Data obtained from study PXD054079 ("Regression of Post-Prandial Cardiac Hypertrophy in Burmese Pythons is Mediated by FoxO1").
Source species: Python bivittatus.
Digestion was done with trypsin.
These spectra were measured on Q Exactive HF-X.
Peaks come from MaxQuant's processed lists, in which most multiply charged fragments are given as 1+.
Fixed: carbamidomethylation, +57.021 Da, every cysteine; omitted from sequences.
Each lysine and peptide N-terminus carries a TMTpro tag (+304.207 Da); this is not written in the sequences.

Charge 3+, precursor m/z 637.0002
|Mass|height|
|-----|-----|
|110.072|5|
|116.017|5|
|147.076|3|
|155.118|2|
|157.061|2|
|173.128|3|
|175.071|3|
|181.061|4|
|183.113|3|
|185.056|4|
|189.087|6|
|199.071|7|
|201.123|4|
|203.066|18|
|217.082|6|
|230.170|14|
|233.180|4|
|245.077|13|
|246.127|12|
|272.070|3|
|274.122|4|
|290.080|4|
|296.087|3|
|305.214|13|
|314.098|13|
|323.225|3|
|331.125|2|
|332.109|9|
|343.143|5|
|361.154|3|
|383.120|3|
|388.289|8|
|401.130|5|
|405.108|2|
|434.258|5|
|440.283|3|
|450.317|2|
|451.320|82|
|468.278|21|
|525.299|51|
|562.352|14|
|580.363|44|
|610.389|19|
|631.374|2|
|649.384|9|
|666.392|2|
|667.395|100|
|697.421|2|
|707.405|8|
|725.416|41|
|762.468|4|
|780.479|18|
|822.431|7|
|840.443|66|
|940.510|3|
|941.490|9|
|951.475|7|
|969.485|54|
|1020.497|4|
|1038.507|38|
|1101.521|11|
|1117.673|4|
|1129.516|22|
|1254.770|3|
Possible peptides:
  YGISDECLSEK [0.99]
Elemental formula: C70[13C]14H135N15[15N]4O28S | Calculated monoisotopic mass: 1907.9796 Da | Precursor error: -0.4 ppm | Intensity explained: 85% | Bonds covered: 9 of 10 | Protein match: Titin (TTN, A0A9F5I8Y1) | Protein's organism: Python bivittatus
Ions assigned: int IS-CO at 173.128; int SD-CO at 175.071; int IS-H2O at 183.113; int SD-H2O at 185.056; int SE-CO at 189.087; int SE-H2O at 199.071; int IS at 201.123; int SD at 203.066; int SE at 217.082; int DE at 245.077; int CL-CO at 246.127; int EC-H2O at 272.070; int CL at 274.122; int EC at 290.080; tag ion at 305.214; int SDE-H2O at 314.098; int SDE at 332.109; int CLS-H2O at 343.143; int CLS at 361.154; int DEC at 405.108; a1 at 440.283; y1 at 451.320; b1 at 468.278; b2 at 525.299; y2-H2O at 562.352; y2 at 580.363; a3 at 610.389; y3-H2O at 649.384; y3 at 667.395; a4 at 697.421; b4-H2O at 707.405; b4 at 725.416; y4-H2O at 762.468; y4 at 780.479; b5-H2O at 822.431; b5 at 840.443; y5 at 940.510; a6 at 941.490; b6-H2O at 951.475; b6 at 969.485; a7 at 1101.521; b7 at 1129.516